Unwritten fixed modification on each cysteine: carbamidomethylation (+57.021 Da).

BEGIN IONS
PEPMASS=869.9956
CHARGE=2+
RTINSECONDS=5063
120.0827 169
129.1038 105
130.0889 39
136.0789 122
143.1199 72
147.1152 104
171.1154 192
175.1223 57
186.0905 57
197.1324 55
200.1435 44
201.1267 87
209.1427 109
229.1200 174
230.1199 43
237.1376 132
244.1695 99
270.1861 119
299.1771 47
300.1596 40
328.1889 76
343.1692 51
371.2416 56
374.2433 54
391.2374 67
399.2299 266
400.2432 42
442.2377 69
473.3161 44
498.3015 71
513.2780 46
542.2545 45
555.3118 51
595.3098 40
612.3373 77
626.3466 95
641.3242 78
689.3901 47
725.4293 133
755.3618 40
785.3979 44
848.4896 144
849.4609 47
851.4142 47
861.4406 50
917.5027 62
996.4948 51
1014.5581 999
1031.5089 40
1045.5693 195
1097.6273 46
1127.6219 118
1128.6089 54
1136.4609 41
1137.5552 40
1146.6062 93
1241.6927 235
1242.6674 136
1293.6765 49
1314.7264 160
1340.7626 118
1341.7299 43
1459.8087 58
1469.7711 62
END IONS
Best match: AVVEVNIPVESEVNLK (99%)
Precursor mass error: +14.6 ppm; Bonds covered: 11 of 15; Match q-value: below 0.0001; Taxon: Homo sapiens; Observed mass: 1737.977 Da
Peak assignments: [(147.1152, "y1"), (374.2433, "y3"), (473.3161, "y4"), (689.3901, "y6"), (917.5027, "y8"), (1014.5581, "y9"), (1241.6927, "y11"), (1340.7626, "y12"), (171.1154, "b2"), (270.1861, "b3"), (399.2299, "b4"), (498.3015, "b5"), (612.3373, "b6"), (725.4293, "b7"), (129.1038, "y1-H2O"), (130.0889, "y1-NH3"), (555.3118, "y10-H2O 2+"), (595.3098, "b6-NH3"), (143.1199, "a2"), (197.1324, "PV internal"), (201.1267, "VE-CO internal"), (229.1200, "VE internal"), (328.1889, "VVE internal"), (343.1692, "EVN internal"), (442.2377, "VEVN internal"), (542.2545, "PVESE internal"), (641.3242, "PVESEV internal")]

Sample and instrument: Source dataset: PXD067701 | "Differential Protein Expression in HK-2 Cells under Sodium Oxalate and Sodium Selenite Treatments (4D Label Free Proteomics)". Sample: Homo sapiens. Conditions of this sample: strain: HK-2; material: cells; treatment: sodium oxalate. Digestion protease: trypsin. Which instrument and fragmentation? Q Exactive and HCD.